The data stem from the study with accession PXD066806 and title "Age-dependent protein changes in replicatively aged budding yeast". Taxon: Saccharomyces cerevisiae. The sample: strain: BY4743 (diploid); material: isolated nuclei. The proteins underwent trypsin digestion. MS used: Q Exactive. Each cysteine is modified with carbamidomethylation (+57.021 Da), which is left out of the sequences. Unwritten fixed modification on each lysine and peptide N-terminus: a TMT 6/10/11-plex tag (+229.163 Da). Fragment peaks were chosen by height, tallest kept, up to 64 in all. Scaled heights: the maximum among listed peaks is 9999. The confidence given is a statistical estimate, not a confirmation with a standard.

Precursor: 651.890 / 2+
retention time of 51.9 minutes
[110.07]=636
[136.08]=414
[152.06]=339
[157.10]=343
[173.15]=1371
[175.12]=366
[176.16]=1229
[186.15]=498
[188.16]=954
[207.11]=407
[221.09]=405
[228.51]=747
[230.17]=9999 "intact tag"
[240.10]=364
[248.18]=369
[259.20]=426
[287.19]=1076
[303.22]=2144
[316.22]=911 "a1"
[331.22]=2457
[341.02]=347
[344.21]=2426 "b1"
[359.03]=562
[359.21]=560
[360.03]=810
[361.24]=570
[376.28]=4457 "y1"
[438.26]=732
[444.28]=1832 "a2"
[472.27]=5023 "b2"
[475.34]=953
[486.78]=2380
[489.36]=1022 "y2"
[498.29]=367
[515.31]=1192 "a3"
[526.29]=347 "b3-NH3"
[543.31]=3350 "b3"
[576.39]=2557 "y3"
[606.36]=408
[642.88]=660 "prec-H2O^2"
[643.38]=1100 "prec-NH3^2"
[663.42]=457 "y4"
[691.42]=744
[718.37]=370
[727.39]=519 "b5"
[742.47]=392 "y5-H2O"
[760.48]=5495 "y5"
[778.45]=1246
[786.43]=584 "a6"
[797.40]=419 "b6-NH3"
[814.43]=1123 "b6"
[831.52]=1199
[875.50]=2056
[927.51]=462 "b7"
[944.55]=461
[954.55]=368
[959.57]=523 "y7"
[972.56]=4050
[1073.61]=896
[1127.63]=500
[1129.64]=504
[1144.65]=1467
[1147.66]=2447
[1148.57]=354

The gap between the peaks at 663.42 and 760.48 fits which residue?
Taking the difference yields 97.06, in agreement with proline (P), residue mass 97.05.

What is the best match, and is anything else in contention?
NQAPSSLK
Match probability: 99%
Could also be: none found

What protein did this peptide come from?
ATP-dependent rRNA helicase SPB4 (SPB4, P25808), residues 230 to 237.

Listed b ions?
b1, b2, b3, b5, b6 and b7.

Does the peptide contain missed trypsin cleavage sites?
It has none.